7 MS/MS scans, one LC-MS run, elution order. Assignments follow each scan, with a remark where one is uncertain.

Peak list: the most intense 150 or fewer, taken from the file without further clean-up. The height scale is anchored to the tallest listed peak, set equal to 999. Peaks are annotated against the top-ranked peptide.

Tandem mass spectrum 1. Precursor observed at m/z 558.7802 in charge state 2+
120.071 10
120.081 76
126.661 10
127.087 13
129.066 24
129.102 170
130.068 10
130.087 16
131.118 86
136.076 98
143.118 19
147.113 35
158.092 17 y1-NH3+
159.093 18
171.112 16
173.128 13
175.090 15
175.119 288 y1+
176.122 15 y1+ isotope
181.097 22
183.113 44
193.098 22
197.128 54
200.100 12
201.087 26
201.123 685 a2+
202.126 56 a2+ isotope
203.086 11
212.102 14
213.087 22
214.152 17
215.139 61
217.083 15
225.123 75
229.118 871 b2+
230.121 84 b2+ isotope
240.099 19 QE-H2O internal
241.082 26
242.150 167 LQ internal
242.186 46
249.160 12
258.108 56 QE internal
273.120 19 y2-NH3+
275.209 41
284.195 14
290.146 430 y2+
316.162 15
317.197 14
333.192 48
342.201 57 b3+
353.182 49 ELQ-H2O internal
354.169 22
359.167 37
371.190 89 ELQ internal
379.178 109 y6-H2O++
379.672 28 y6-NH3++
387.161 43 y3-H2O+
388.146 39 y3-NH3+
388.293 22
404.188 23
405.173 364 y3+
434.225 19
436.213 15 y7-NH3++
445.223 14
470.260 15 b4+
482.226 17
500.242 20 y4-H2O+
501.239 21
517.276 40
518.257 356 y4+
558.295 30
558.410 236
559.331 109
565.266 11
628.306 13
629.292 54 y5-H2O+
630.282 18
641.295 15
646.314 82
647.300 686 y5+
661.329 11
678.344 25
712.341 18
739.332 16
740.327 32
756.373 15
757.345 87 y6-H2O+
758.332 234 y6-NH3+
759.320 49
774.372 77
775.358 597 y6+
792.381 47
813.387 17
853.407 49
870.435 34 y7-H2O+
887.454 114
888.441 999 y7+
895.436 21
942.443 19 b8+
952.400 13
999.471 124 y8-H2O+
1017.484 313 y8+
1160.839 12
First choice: VELQELN[Deamidated]DR (prob. 0.99)
Calculated mass: 1115.5459 Da

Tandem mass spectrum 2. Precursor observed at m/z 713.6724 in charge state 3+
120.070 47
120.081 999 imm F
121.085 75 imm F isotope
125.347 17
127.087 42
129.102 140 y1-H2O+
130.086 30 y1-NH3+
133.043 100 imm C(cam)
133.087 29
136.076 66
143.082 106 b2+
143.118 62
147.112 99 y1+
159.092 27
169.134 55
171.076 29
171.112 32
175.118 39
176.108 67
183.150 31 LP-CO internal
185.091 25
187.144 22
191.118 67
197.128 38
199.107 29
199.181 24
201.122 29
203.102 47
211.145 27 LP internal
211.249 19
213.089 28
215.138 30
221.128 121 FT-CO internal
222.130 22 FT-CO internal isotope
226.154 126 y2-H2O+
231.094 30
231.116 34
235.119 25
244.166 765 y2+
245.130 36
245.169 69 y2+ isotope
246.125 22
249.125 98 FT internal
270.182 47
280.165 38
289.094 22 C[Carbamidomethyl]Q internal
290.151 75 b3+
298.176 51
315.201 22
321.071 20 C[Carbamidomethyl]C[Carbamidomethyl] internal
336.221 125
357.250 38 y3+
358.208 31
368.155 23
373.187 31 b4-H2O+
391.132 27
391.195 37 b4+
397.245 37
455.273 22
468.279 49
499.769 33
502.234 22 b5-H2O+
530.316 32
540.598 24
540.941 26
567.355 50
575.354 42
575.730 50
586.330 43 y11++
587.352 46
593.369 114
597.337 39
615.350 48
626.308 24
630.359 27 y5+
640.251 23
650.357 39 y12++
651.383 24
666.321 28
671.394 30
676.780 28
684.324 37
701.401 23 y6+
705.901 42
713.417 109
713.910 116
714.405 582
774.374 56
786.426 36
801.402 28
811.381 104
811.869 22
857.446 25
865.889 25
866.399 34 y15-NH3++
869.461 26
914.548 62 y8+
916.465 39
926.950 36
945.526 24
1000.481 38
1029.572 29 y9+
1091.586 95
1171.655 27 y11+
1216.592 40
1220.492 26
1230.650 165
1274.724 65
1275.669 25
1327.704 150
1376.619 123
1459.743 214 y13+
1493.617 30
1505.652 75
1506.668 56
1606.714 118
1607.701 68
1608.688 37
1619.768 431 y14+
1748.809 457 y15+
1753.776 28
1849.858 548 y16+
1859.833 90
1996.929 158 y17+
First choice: AAFTEC[Carbamidomethyl]C[Carbamidomethyl]QAADK[Methyl]AAC[Carbamidomethyl]LLPK (prob. 0.85)
Calculated mass: 2137.9959 Da | Taxon: Homo sapiens

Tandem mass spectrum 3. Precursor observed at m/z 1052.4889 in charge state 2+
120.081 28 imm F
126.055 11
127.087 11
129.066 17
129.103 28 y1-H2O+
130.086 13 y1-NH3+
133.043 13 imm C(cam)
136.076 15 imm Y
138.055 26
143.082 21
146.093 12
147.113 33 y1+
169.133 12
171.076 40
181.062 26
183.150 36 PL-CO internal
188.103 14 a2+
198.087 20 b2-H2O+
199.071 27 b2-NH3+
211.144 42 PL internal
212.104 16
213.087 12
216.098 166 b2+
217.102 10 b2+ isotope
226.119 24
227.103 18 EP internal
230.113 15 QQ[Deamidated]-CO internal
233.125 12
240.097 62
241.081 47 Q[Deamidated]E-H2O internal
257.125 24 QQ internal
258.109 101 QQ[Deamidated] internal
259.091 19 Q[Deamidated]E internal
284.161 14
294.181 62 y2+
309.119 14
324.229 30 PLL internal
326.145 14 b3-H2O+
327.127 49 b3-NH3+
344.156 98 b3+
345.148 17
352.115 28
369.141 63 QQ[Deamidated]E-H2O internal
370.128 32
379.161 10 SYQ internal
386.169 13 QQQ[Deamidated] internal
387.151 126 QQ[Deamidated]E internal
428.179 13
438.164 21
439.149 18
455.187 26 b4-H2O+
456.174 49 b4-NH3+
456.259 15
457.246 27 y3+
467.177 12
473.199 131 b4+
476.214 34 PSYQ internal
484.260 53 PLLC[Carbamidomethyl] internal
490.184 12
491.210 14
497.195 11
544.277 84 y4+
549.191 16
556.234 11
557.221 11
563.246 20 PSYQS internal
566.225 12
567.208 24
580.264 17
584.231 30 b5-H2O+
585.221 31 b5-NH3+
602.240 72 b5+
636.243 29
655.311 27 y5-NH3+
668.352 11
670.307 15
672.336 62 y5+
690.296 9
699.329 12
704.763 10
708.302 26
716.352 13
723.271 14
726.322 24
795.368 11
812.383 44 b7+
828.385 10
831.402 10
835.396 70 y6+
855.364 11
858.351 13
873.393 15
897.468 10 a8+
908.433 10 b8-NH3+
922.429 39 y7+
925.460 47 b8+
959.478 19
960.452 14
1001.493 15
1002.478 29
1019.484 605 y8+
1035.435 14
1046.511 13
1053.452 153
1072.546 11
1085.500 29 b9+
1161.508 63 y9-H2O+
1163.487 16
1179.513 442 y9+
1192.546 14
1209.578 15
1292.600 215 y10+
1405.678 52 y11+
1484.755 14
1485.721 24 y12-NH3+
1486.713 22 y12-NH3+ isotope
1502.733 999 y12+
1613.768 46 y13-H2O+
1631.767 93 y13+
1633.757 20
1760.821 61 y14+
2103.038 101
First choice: SQQQ[Deamidated]EPLLC[Carbamidomethyl]PSYQSYFK (prob. 0.99)
Calculated mass: 2102.9619 Da

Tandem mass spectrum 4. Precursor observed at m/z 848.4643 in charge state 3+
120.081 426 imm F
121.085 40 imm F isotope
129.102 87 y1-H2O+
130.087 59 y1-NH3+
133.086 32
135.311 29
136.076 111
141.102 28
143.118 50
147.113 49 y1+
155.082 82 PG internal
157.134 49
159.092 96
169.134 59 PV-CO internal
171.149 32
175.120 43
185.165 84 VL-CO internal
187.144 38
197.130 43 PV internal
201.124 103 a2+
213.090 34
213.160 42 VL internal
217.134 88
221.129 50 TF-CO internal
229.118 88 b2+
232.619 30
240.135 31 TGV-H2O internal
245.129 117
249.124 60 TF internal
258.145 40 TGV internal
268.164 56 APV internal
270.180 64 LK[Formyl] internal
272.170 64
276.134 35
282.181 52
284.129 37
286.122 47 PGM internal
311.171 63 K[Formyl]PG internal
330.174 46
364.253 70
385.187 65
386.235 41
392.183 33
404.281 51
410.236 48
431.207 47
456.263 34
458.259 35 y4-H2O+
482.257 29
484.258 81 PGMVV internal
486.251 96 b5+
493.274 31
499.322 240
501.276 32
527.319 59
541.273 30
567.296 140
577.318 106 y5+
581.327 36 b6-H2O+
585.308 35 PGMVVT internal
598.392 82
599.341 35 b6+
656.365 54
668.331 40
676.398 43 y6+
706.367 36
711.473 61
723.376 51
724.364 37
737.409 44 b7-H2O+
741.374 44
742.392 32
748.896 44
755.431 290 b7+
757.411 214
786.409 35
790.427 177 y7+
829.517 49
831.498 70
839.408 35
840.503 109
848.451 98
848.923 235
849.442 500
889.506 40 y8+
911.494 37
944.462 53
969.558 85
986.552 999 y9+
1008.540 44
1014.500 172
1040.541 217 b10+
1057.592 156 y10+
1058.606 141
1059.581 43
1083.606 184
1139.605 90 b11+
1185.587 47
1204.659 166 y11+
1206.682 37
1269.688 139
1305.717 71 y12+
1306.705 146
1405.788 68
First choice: VETGVLK[Formyl]PGMVVTFAPVNVTTEVK (prob. 0.90)
Calculated mass: 2542.3717 Da

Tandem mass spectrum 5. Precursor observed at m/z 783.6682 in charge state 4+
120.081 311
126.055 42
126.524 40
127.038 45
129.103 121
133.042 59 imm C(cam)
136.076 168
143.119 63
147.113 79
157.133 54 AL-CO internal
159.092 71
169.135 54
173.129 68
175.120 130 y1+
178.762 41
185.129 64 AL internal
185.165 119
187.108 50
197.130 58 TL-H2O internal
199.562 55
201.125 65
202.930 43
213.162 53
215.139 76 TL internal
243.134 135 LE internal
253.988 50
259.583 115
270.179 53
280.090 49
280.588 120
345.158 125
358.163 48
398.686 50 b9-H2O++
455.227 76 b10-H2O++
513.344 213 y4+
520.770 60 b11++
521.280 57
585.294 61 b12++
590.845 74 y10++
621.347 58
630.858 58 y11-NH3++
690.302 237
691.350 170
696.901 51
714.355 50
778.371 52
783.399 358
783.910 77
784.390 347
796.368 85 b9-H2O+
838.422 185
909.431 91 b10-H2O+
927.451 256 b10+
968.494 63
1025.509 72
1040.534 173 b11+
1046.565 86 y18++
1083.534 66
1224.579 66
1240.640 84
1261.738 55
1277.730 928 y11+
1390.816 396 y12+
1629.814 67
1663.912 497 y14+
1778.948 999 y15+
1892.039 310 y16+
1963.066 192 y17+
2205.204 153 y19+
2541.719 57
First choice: KDGNASGT[Dehydrated]TLLEALDC[Carbamidomethyl]ILPPTRPTDKPLR (prob. 0.10) / KDGNASGTT[Dehydrated]LLEALDC[Carbamidomethyl]ILPPTRPTDKPLR (prob. 0.10) / KD[Dehydrated]GNASGTTLLEALDC[Carbamidomethyl]ILPPTRPTDKPLR (prob. 0.10) / KDGNAS[Dehydrated]GTTLLEALDC[Carbamidomethyl]ILPPTRPTDKPLR (prob. 0.05)
The site of the modification is ambiguous.

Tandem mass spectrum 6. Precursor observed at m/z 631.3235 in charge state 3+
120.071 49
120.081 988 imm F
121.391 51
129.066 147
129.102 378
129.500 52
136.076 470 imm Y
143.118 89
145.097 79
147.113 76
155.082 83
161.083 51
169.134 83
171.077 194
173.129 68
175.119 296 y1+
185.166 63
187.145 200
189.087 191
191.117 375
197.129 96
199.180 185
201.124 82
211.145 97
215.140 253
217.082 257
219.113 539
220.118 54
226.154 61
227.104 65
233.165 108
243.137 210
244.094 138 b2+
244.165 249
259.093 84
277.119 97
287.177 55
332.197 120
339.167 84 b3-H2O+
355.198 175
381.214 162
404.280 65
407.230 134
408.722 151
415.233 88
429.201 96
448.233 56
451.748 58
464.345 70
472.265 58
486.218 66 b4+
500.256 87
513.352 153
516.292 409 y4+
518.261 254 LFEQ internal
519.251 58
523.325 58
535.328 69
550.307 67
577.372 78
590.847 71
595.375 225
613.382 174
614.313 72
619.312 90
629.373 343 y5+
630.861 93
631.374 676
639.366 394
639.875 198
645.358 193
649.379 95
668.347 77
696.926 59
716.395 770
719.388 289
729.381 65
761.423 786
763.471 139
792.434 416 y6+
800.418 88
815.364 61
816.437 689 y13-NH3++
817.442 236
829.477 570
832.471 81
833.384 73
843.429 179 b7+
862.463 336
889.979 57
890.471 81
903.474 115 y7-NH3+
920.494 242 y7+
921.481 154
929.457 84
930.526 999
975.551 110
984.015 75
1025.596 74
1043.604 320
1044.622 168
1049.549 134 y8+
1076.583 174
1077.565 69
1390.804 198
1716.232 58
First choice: QN[Deamidated]LEPLFEQYINNLR (prob. 0.60) / Q[Deamidated]NLEPLFEQYINNLR (prob. 0.40)
The site of the modification is ambiguous.

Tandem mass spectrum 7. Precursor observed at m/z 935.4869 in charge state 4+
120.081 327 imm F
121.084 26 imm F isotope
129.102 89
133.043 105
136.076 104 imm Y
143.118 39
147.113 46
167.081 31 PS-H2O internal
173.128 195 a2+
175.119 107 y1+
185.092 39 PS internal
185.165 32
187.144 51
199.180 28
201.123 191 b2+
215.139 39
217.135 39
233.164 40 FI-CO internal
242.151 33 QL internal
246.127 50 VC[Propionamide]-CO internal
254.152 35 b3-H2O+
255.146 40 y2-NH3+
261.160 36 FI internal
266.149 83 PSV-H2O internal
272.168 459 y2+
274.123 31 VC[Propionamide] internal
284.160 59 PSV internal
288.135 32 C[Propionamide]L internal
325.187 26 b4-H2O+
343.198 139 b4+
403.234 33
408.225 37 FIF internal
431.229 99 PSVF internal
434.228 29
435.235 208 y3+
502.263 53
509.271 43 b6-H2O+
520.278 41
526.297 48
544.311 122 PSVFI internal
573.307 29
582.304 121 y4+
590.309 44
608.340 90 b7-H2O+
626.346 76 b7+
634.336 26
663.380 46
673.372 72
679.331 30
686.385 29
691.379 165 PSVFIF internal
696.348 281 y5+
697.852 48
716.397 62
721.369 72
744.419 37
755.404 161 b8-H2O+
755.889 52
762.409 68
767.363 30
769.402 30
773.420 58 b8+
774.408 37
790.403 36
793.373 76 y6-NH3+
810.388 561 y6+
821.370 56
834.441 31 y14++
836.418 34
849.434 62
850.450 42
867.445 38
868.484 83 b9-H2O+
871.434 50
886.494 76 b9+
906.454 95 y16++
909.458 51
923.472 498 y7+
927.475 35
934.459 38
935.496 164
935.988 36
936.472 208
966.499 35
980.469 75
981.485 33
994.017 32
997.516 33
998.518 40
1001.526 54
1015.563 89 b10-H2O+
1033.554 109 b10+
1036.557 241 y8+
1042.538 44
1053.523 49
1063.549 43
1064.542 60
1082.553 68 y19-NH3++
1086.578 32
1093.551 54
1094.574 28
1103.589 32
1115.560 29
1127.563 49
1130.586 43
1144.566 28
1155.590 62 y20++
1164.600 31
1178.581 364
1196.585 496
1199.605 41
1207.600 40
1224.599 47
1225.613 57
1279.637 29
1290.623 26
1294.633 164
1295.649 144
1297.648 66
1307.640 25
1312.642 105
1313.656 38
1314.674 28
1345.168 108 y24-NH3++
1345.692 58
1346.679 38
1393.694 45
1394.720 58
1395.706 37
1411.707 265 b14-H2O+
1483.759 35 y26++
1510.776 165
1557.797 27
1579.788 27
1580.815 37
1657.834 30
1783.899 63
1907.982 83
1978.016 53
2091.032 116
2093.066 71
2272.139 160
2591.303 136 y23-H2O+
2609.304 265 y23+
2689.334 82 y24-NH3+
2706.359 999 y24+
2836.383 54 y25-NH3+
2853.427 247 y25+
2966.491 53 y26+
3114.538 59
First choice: TVAAPSVFIFPPSDEQLKSGTASVVC[Propionamide]LLNNFYPR (prob. 0.60)

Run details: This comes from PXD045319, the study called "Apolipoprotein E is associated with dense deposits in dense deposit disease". This one is from Homo sapiens. Sample conditions: material: laser-microdissected glomeruli (FFPE kidney biopsy). Enzyme used for proteolysis: trypsin.